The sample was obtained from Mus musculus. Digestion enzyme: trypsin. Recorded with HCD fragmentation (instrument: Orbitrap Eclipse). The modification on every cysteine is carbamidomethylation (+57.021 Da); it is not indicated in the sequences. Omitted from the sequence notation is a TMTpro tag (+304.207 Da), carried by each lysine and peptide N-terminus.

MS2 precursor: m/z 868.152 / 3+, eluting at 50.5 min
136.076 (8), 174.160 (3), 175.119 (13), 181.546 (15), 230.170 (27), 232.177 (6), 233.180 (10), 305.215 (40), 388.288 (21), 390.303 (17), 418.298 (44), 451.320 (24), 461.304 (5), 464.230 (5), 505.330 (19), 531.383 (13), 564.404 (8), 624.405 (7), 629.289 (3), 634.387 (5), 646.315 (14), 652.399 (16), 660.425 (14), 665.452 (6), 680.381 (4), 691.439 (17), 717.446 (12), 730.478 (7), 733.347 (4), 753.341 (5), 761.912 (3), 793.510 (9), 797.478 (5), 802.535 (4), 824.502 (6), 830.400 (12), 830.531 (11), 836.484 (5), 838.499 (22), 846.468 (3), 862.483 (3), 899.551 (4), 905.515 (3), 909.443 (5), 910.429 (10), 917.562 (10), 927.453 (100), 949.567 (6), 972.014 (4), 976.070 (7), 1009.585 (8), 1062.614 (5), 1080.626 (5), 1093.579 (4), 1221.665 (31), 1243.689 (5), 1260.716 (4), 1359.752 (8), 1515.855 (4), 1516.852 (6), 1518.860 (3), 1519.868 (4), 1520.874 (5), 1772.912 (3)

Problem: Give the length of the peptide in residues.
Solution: Number of residues: 18.

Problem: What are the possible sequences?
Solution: LLEGLSYYKPPSPSSAER (99%)

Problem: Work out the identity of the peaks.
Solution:
y1 175.119
y6 646.315
y7 733.347
y8 830.400
y9 927.453
y9(2+) 464.230
y10 1359.752
y10(2+) 680.381
y11(2+) 761.912
y13 1772.912
y15(2+) 972.014
b1 418.298
b2 531.383
b3 660.425
b4 717.446
b5 830.531
b6 917.562
b7 1080.626
b8 1243.689
b9(2+) 838.499
y6-17 629.289
y9-18 909.443
y9-17 910.429
b6-18 899.551
b7-18 1062.614
a1 390.303
a5 802.535
p-17(3+) 862.483
internal SYYK 846.468
imm Y 136.076
intact tag 305.215
Probable second peptide in the scan: LSFPSIKPDTDQTLK (3+), giving y1 451.320, b2 505.330, y2 564.404, b3 652.399, y3 665.452, y4 793.510, b5 836.484, b6 949.567, y6 1009.585, y8 1221.665